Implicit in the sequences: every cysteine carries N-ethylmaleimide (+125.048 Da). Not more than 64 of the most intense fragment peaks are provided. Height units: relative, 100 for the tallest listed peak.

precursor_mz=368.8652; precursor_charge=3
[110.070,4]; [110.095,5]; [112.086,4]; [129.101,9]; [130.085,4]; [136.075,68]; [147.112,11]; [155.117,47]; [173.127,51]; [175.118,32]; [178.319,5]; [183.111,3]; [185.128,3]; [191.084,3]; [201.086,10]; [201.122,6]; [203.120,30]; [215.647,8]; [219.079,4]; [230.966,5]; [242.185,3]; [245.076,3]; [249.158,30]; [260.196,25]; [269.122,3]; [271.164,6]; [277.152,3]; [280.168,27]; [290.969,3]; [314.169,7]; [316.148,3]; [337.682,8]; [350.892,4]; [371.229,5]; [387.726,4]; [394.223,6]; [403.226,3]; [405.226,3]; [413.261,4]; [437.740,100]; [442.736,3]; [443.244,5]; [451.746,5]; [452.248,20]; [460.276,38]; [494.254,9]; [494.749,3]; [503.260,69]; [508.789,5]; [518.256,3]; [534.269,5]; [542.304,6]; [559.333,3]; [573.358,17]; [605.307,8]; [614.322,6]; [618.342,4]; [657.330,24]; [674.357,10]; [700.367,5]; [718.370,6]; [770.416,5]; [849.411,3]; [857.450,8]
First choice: VMSIDEVRR (very strong, 99%)
PTMs: none; Calculated monoisotopic mass: 1103.5757 Da; Precursor mass error: -1.8 ppm; Share of listed intensity explained: 52%; Bonds covered: 7 of 8; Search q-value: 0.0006; Measured neutral mass: 1103.574 Da
Matched peaks: R-NH3 immonium at 112.086, int SI-CO at 173.127, y1 at 175.118, int SI-H2O at 183.111, int MS-CO at 191.084, int SI at 201.122, a2 at 203.120, y3^2+ at 215.647, int MS at 219.079, int DE at 245.076, y4-H2O^2+ at 271.164, y4^2+ at 280.168, int SID at 316.148, y5^2+ at 337.682, y6^2+ at 394.223, y3-NH3 at 413.261, y7^2+ at 437.740, y8-H2O^2+ at 494.254, y8-NH3^2+ at 494.749, y8^2+ at 503.260, y4-NH3 at 542.304, y4 at 559.333, y5-NH3 at 657.330, y5 at 674.357, y6-NH3 at 770.416, y7-NH3 at 857.450

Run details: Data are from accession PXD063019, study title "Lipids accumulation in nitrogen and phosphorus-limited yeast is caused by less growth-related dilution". The study covers Yarrowia lipolytica and Rhodotorula toruloides. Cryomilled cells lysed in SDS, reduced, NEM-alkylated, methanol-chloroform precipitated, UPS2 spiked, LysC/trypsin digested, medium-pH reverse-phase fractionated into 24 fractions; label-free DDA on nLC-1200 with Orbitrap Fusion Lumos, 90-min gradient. Sample conditions: strain: IFO0880; material: cells; method: label-free data-dependent acquisition, Orbitrap Fusion Lumos. Digestion enzyme: trypsin. The spectra were recorded with HCD fragmentation.